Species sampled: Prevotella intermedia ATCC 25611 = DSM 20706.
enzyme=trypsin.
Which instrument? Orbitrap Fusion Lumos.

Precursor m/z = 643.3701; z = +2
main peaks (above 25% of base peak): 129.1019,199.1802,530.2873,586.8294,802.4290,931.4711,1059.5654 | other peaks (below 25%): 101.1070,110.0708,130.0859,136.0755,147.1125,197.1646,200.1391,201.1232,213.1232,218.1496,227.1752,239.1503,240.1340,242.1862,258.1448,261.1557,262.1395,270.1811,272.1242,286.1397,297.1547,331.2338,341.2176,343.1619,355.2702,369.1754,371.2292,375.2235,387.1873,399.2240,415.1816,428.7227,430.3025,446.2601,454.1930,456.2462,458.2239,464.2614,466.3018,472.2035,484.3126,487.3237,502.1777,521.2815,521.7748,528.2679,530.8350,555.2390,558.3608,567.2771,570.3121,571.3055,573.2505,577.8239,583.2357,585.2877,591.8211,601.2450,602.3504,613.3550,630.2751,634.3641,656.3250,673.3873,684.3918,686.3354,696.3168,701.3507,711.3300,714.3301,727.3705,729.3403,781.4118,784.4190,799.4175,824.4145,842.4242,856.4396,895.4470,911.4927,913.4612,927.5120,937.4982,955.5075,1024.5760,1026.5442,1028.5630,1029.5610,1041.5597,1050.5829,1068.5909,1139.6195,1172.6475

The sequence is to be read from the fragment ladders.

At charge 2+, a precursor m/z of 643.3701 gives a neutral mass of 1284.726 Da.

Series: y; read from: C-terminus; start: water plus a proton (19.018):
y1 147.1125: +128.0947 = K
y2 218.1496: +71.0371 = A
y3 331.2338: +113.0842 = L/I
y4 430.3025: +99.0687 = V
y5 487.3237: +57.0212 = G
y6 602.3504: +115.0267 = D
y7 673.3873: +71.0369 = A
y8 802.4290: +129.0417 = E
y9 931.4711: +129.0421 = E
y10 1059.5654: +128.0943 = K
y11 1172.6475: +113.0821 = L/I
Remaining mass between the last y ion and MH+: 113.09 = L/I

b series read N-terminus first; origin at a proton (1.007):
b2 227.1752: +226.1679 = a gap consistent with L/I + L/I
b3 355.2702: +128.0950 = K
b4 484.3126: +129.0424 = E
b5 613.3550: +129.0424 = E
b6 684.3918: +71.0368 = A
b7 799.4175: +115.0257 = D
b8 856.4396: +57.0221 = G
b9 955.5075: +99.0679 = V
b10 1068.5909: +113.0834 = L/I
b11 1139.6195: +71.0286 = A
From the final b ion to the whole peptide (MH+ minus water): 128.10 = K

Answer: the peptide is ILKEEADGVLAK, with calculated mass 1284.729 Da. Caveat: nothing in these steps tells L from I.

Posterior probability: 99%
Assigned peaks:
| m/z | ion |
|---|---|
| 101.1070 | imm(K) |
| 129.1019 | y1-H2O |
| 130.0859 | y1-NH3 |
| 147.1125 | y1 |
| 199.1802 | a2 |
| 200.1391 | y2-H2O |
| 201.1232 | y2-NH3 |
| 218.1496 | y2 |
| 227.1752 | b2 |
| 240.1340 | internal-KE-H2O |
| 242.1862 | internal-LK |
| 258.1448 | internal-KE |
| 270.1811 | internal-GVL |
| 272.1242 | internal-DGV |
| 331.2338 | y3 |
| 341.2176 | internal-GVLA |
| 343.1619 | internal-ADGV |
| 355.2702 | b3 |
| 369.1754 | internal-KEE-H2O |
| 371.2292 | internal-LKE |
| 387.1873 | internal-KEE |
| 428.7227 | b8^2 |
| 430.3025 | y4 |
| 458.2239 | internal-KEEA |
| 466.3018 | b4-H2O |
| 484.3126 | b4 |
| 487.3237 | y5 |
| 521.2815 | y10-H2O^2 |
| 521.7748 | y10-NH3^2 |
| 530.2873 | y10^2 |
| 570.3121 | b11^2 |
| 577.8239 | y11-H2O^2 |
| 586.8294 | y11^2 |
| 602.3504 | y6 |
| 613.3550 | b5 |
| 634.3641 | parent-H2O^2 |
| 673.3873 | y7 |
| 684.3918 | b6 |
| 781.4118 | b7-H2O |
| 784.4190 | y8-H2O |
| 799.4175 | b7 |
| 802.4290 | y8 |
| 856.4396 | b8 |
| 913.4612 | y9-H2O |
| 927.5120 | a9 |
| 931.4711 | y9 |
| 937.4982 | b9-H2O |
| 955.5075 | b9 |
| 1041.5597 | y10-H2O |
| 1050.5829 | b10-H2O |
| 1059.5654 | y10 |
| 1068.5909 | b10 |
| 1139.6195 | b11 |
| 1172.6475 | y11 |